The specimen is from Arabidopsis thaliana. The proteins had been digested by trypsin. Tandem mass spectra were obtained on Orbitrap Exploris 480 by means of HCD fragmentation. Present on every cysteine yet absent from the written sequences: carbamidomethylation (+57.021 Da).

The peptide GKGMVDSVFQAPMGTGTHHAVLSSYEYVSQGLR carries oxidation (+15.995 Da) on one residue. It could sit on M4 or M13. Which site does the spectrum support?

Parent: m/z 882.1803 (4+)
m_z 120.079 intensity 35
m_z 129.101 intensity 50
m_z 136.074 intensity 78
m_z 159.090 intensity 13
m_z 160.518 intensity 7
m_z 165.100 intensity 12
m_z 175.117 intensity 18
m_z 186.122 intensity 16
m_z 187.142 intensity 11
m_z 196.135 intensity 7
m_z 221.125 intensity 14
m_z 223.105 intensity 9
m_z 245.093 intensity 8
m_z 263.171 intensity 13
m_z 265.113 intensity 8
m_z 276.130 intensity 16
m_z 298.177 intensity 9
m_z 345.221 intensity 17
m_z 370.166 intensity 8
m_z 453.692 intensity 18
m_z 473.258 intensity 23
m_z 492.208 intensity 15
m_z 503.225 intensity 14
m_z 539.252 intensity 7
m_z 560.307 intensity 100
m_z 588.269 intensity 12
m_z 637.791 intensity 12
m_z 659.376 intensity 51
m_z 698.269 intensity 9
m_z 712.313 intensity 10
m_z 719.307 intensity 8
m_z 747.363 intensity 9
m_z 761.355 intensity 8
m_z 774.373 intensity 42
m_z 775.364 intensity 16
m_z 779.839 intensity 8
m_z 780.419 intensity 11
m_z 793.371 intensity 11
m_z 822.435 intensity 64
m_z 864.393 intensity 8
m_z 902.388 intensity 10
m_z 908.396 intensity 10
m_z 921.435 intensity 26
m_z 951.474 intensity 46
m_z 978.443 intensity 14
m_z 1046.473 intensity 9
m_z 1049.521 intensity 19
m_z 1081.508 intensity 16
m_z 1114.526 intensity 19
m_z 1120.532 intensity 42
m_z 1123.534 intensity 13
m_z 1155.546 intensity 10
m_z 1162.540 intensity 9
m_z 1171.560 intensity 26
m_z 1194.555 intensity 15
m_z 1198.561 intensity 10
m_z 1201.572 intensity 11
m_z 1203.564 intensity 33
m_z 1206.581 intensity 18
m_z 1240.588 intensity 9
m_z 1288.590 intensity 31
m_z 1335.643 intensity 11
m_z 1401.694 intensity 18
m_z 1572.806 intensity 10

The peptide is GKGMVDSVFQAPM[+15.9949]GTGTHHAVLSSYEYVSQGLR, with the modification on M13. The ions b8+ at 774.373, b11+ at 1120.532 and y22++ at 1203.564 fit M13 and not M4.

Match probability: 99%
Interpreted peaks: 560.307 = y5+, 136.074 = imm Y, 822.435 = y7+, 659.376 = y6+, 951.474 = y8+, 774.373 = b8+, 1120.532 = b11+, 120.079 = imm F, 1203.564 = y22++, 1288.590 = y11+, 1171.560 = y22-CH4SO++, 921.435 = b9+, 473.258 = b5+, 1049.521 = b10+, 1114.526 = y9+, 1401.694 = y12+, 1206.581 = b24++, 175.117 = y1+, 345.221 = y3+, 1081.508 = y20++, 276.130 = FQ internal, 186.122 = b2+, 1194.555 = y22-H2O++, 588.269 = b6+, 1201.572 = y10+, 245.093 = PM[+15.9949] internal